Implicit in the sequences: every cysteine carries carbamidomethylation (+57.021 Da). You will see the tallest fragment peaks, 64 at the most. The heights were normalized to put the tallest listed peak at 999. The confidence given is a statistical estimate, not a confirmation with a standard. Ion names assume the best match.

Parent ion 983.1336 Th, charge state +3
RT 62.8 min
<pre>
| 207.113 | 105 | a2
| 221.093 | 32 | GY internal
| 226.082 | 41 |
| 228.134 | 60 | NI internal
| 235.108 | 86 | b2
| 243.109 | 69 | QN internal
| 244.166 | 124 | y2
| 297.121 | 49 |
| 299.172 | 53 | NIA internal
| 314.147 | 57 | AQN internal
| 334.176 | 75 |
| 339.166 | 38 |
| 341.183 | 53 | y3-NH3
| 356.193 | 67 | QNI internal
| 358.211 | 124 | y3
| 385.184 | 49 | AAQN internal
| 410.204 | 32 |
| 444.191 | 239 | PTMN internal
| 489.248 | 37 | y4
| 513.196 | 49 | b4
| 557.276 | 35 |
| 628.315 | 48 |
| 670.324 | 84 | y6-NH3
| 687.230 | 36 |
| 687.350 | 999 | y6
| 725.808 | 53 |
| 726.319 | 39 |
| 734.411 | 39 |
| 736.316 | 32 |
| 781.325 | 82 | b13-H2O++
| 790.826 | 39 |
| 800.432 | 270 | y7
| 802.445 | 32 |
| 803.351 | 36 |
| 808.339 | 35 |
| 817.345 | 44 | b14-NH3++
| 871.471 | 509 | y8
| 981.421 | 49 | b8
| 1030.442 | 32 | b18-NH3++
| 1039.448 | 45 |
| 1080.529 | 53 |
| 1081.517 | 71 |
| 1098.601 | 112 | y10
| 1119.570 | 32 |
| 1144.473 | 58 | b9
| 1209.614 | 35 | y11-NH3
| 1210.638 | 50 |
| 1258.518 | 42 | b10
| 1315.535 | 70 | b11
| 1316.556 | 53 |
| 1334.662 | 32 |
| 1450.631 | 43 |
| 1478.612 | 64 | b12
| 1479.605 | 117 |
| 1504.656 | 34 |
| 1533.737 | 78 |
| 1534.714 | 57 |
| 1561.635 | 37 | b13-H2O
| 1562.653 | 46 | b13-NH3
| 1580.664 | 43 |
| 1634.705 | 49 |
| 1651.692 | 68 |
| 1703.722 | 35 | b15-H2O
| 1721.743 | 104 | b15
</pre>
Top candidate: YAYDSIMHYNGYTAAQNIAIPTMNPK (confidence 99%)
Calculated monoisotopic mass: 2946.3681 Da
Explained intensity: 72%
Cleavages seen: 15 of 25
Observed mass: 2946.379 Da

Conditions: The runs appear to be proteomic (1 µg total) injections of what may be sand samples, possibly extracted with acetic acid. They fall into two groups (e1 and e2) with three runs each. Peptides were generated by digestion with trypsin. The fragmentation method was HCD.